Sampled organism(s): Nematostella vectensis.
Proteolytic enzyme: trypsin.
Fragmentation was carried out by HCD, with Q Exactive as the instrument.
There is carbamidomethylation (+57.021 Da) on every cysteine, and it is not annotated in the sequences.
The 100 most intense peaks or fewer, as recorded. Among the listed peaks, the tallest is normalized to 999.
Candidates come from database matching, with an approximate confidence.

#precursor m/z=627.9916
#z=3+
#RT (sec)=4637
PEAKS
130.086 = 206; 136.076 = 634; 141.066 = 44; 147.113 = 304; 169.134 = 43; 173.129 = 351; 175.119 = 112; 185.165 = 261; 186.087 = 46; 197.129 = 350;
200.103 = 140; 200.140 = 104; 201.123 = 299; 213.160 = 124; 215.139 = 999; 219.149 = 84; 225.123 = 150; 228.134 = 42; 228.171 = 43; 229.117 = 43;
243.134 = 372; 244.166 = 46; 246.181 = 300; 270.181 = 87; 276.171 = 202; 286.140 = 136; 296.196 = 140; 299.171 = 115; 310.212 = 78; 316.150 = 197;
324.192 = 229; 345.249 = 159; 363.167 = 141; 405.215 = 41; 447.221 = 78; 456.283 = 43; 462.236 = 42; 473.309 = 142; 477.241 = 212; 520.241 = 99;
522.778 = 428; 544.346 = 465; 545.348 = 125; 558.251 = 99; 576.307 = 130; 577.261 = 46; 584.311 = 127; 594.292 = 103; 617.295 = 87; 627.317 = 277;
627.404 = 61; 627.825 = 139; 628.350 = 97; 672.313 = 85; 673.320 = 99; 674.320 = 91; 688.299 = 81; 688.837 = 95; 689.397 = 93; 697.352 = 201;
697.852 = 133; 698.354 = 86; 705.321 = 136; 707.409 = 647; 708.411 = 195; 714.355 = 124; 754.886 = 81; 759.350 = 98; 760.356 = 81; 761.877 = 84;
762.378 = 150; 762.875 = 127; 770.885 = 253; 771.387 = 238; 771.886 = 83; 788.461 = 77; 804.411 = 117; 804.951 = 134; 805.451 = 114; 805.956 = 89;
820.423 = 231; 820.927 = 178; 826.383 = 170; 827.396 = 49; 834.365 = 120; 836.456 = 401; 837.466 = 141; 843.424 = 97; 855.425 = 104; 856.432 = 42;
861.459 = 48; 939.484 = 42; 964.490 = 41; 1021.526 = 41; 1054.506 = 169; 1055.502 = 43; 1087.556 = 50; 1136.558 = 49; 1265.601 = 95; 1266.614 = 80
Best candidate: ELVFKEDGQEYAQVVK (0.99)
Modified residues: none
Chemical formula: C85H132N20O28
Monoisotopic mass: 1880.9520 Da
Precursor error: +0.5 ppm
Explained intensity: 62%
Bonds covered: 13 of 15
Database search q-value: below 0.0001
Precursor neutral mass: 1880.953 Da
Assignments:
215.139 → a2
707.409 → y6
136.076 → imm. Y
544.346 → y5
836.456 → y7
243.134 → b2
173.129 → y3²⁺
147.113 → y1
246.181 → y2
185.165 → int LV-CO
770.885 → y13²⁺
771.387 → y13²⁺ M+1
820.423 → y14²⁺
324.192 → b3-H2O
130.086 → y1-NH3
276.171 → int FK
697.352 → y12²⁺
708.411 → y6 M+1
820.927 → y14²⁺ M+1
345.249 → y3
225.123 → b2-H2O
762.378 → y13-NH3²⁺
473.309 → y4
363.167 → int YAQ
837.466 → y7 M+1
200.103 → int AQ
697.852 → y12²⁺ M+1
762.875 → y13-NH3²⁺ M+1
545.348 → y5 M+1
213.160 → int LV
299.171 → int AQV
200.140 → int QV-CO
520.241 → int FKED
843.424 → b7-H2O
688.837 → y12-NH3²⁺
1265.601 → y11
698.354 → y12²⁺ M+2
761.877 → y13-H2O²⁺
771.886 → y13²⁺ M+2
1266.614 → y11 M+1
1136.558 → y10
186.087 → int GQ
456.283 → y4-NH3
228.171 → y2-H2O
228.134 → int QV
462.236 → int YAQV
1021.526 → y9
405.215 → int FKE